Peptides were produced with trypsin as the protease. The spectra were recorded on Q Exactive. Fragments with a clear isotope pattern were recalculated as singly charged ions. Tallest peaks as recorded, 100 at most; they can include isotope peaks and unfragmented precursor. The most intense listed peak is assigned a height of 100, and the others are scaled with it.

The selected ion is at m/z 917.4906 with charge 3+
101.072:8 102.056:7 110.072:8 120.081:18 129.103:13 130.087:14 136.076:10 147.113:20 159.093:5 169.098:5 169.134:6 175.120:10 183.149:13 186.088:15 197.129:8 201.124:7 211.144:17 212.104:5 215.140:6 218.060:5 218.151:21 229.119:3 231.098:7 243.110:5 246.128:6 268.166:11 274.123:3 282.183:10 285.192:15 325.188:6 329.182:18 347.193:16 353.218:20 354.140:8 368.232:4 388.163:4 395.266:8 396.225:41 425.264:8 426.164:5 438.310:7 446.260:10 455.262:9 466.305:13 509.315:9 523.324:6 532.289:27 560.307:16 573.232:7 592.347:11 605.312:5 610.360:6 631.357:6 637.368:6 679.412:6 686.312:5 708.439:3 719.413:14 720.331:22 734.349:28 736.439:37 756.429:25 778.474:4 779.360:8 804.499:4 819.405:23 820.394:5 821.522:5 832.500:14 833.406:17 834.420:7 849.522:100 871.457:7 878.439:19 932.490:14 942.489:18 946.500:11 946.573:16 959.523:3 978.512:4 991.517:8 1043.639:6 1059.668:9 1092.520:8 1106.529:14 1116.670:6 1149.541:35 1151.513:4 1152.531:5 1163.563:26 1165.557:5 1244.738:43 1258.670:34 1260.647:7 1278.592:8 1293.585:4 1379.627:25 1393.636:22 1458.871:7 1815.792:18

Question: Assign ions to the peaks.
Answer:
Q immonium 101.07
E immonium 102.06
y1-H2O 129.10
y1-NH3 130.09
y1 147.11
b2 169.10
internal-PL-CO 183.15
internal-GQ 186.09
internal-IT-H2O 197.13
y2-NH3 201.12
internal-PL 211.14
internal-IT 215.14
internal-GC[Carbamidomethyl] 218.06
y2 218.15
internal-VE 229.12
internal-TE 231.10
internal-C[Carbamidomethyl]I-CO 246.13
internal-PLG 268.17
internal-C[Carbamidomethyl]I 274.12
b3 282.18
y3-H2O 329.18
y3 347.19
b4 353.22
internal-VC[Propionamide]N 388.16
internal-PLAI 395.27
internal-PLGQ 396.23
a5 438.31
y4 446.26
b5 466.31
b6 523.32
y5 560.31
internal-PLGQIT 610.36
b7 637.37
a8 708.44
b8-NH3 719.41
y6 734.35
b8 736.44
a9 821.52
b9-NH3 832.50
y7 833.41
b9 849.52
y17-H2O(2+) 942.49
y8 946.50
b10 946.57
b11 1059.67
y9 1106.53
b12 1116.67
y10 1163.56
b13 1244.74
y12 1393.64
b15 1458.87

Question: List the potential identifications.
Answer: APLAIGNVLPLGQITEGC[Carbamidomethyl]IVC[Propionamide]NVEAK
ID confidence: 90%
Alternative assignments: none